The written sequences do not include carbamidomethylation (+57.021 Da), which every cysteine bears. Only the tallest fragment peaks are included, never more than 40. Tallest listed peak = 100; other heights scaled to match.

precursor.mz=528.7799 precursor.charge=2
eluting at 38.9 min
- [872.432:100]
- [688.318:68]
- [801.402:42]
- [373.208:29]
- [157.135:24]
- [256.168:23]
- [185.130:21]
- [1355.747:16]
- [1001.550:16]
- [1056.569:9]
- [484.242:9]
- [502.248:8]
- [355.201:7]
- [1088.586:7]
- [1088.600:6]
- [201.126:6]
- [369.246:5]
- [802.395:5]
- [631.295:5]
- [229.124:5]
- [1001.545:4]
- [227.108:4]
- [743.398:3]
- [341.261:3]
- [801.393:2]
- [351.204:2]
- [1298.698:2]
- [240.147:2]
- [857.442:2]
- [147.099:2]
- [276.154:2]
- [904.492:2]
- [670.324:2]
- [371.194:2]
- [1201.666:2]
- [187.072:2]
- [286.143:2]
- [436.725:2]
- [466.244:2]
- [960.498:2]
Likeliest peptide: ALALGEEPEK (confidence 0.99)
Theoretical neutral mass: 1055.5499 Da
Share of listed intensity explained: 76%
Cleavages seen: 7 of 9
Neutral mass: 1055.545 Da
What each peak is: [(276.154, "y2"), (373.208, "y3"), (502.248, "y4"), (631.295, "y5"), (688.318, "y6"), (801.402, "y7"), (872.432, "y8"), (436.725, "y8++"), (185.130, "b2"), (256.168, "b3"), (369.246, "b4"), (355.201, "y3-H2O"), (484.242, "y4-H2O"), (157.135, "a2"), (187.072, "GE internal"), (371.194, "ALGE internal")]

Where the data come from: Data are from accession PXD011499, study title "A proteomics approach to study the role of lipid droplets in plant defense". This sample is of Arabidopsis thaliana origin. Experimental condition: material: leaf lipid droplets. The peptides result from digestion with trypsin. The mass spectrometer used for acquisition was TripleTOF 5600.